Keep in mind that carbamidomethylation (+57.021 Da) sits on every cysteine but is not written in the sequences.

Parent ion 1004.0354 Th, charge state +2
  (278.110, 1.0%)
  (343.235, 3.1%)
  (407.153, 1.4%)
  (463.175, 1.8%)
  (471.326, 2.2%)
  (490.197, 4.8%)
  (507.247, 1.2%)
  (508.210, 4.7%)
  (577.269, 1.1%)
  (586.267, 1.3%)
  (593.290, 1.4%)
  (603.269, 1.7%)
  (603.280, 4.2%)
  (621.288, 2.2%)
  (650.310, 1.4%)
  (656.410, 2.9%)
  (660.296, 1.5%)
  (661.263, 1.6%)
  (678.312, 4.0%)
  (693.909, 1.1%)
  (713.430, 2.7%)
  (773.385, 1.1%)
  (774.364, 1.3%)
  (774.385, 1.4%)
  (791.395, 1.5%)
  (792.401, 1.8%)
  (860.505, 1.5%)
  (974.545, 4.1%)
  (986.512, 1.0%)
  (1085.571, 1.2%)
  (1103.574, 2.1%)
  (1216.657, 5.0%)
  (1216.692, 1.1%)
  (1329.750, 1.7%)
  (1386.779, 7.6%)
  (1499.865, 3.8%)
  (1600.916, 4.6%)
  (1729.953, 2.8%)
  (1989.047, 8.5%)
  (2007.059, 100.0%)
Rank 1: NYETIGILENFGGQKPVK
Reliability: 99%
Other possibilities: none found
Modifications: none
Molecular formula: C91H143N23O28
Theoretical neutral mass: 2006.0473 Da
Explained intensity: 88%
Bond coverage: 13 of 17
Measured neutral mass: 2006.056 Da
Residues the ladder does not order: N1-Y2, G13-Q14, P16-K18
Peak identities:
mz,ion
278.110,b2+
343.235,y3+
407.153,b3+
471.326,y4+
490.197,b4-H2O+
507.247,int(YETI)
508.210,b4+
593.290,a5+
603.280,b5-H2O+
621.288,b5+
656.410,y6+
660.296,b6-H2O+
678.312,b6+
713.430,y7+
773.385,b7-H2O+
774.364,b7-NH3+
791.395,b7+
860.505,y8+
974.545,y9+
1085.571,y10-H2O+
1103.574,y10+
1216.657,y11+
1329.750,y12+
1386.779,y13+
1499.865,y14+
1600.916,y15+
1729.953,y16+
2007.059,parent+

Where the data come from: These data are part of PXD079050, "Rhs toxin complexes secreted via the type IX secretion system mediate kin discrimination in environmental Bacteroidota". The sample comes from Chryseobacterium nematophagum. Experimental condition: material: culture supernatant (secreted proteins); time: overnight culture; extract: TCA precipitation. Enzymatic digestion was performed using trypsin. Acquisition was done on timsTOF HT.